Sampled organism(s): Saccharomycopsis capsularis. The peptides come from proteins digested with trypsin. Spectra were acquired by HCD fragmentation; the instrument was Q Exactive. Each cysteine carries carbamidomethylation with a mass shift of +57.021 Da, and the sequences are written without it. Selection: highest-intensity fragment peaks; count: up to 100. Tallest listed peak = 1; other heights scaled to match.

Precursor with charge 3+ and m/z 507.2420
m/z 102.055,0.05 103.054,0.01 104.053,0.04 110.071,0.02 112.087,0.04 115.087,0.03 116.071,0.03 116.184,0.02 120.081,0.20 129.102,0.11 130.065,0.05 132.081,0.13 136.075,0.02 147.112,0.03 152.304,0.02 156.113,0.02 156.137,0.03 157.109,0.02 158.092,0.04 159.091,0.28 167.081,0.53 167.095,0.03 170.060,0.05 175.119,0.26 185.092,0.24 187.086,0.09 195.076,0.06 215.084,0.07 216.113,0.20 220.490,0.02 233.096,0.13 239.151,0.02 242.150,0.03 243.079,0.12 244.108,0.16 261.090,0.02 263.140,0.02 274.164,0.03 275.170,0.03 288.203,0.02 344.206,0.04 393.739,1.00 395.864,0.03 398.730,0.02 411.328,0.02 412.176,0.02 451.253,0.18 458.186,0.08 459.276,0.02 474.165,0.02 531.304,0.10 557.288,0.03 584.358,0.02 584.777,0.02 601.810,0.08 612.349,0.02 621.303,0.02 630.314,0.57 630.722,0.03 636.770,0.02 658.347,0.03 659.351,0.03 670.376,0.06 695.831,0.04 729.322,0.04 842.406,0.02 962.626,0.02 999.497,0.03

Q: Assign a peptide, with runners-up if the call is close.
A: EMGWDDVRGWLR (prob. 0.99)

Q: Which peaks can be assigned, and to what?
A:
ion	m/z
y(6)++	393.739
y(10)++	630.314
imm(W)	159.091
y(1)	175.119
GW-CO internal	216.113
y(7)++	451.253
GW internal	244.108
a(2)	233.096
b(2)-H2O	243.079
y(4)	531.304
y(9)++	601.810
y(5)-NH3	670.376
a(1)	102.055
imm(R-NH3)	112.087
y(11)++	695.831
y(1)-NH3	158.092
y(5)++	344.206
imm(M)	104.053
y(8)-NH3	999.497
b(2)	261.090
y(2)	288.203
y(1)-H2O	157.109

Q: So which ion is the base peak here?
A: m/z 393.739 is assigned as y(6)++, that is, the last 6 residues (VRGWLR), charge 2+.

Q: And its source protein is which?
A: ATP-dependent 6-phosphofructokinase (DASC09_037790, A0AAV5QP62, Saccharomycopsis crataegensis), residues 242 to 253.

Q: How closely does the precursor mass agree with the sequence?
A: That is an error of +0.3 ppm, since the calculated m/z is 507.2419.

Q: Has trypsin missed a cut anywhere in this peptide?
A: 1: after R8.